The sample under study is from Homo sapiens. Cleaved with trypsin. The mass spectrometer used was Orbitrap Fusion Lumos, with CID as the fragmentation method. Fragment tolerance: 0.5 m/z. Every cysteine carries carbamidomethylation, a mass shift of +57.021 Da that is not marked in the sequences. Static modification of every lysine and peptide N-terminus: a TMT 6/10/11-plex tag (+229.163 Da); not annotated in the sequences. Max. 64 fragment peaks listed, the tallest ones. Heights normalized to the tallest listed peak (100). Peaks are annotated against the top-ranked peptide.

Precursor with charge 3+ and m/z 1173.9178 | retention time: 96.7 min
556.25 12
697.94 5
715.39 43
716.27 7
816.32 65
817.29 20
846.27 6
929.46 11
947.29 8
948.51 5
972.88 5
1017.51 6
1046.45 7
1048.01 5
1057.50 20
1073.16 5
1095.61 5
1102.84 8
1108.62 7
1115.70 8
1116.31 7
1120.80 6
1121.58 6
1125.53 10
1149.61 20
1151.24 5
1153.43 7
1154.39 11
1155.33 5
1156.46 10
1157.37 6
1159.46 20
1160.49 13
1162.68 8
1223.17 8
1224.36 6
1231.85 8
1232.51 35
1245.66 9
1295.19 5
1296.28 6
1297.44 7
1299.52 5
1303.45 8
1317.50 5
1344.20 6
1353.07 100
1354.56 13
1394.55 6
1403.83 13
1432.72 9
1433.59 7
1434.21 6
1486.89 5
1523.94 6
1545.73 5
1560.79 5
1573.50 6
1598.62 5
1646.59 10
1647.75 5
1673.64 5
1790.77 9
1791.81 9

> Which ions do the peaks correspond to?
y(4) 715.39; y(5) +T 816.32; y(6) +I 929.46; y(7) +Q 1057.50; y(8) +V 1156.46; y(11) +DSQ 1486.89; b(6) 947.29; b(7) +V 1046.45; b(8) +I 1159.46; b(10) +SA 1317.50; b(11) +D 1432.72; b(12) +Q 1560.79; b(13) 2+ +M 846.27; b(14) +V 1790.77; b(16) 2+ +NE 1017.51; b(20) 2+ 1232.51; b(21) 2+ +Q 1296.28; b(22) 2+ +I 1353.07; y(12)-NH3 1598.62; b(3)-H3PO4 556.25; b(10)-H2O 1299.52; b(13)-H2O 1673.64; b(22)-H3PO4 2+ 1303.45; y(10)-NH3 or b(23)-H3PO4 2+ 1354.56; y(4) 13C 716.27; y(5) 13C 817.29; y(8) 13C 1157.37; b(8) 13C 1160.49; b(14) 13C 1791.81

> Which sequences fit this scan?
ENT(+79.97)PPVVISADQMVNEDSQVQITPNQK
Probability correct: 99%
Also possible: none

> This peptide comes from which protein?
Telomere-associated protein RIF1 (RIF1, Q5UIP0), residues 1386 to 1412.